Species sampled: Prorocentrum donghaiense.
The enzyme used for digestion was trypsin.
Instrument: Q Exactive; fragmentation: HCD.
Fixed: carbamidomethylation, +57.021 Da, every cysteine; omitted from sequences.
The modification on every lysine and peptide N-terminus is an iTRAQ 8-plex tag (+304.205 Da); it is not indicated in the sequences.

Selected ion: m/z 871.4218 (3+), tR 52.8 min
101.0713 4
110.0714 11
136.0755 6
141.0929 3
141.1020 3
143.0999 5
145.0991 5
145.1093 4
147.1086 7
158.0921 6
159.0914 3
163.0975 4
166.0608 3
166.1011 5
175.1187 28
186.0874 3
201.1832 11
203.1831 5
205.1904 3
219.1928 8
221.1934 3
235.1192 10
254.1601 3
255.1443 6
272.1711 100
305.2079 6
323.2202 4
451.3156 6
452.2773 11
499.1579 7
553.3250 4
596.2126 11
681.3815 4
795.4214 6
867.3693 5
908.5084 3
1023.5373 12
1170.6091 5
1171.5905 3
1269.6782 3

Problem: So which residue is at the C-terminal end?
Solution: Arginine (R).

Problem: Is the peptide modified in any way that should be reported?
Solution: Negative.

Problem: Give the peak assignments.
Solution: 175.1187 [y(1)+], 272.1711 [y(2)+], 867.3693 [y(7)+], 452.2773 [b(1)+], 553.3250 [b(2)+], 681.3815 [b(3)+], 795.4214 [b(4)+], 908.5084 [b(5)+], 1023.5373 [b(6)+], 1170.6091 [b(7)+], 1269.6782 [b(8)+], 158.0921 [y(1)-NH3+], 254.1601 [y(2)-H2O+], 255.1443 [y(2)-NH3+], 186.0874 [internal NA], 235.1192 [internal PH], 499.1579 [internal HMDD], 596.2126 [internal PHMDD], 101.0713 [immonium Q], 110.0714 [immonium H], 136.0755 [immonium Y], 305.2079 [cleaved tag]

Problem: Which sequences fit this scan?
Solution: FTQNLDFVNAQYPHMDDPR - 0.99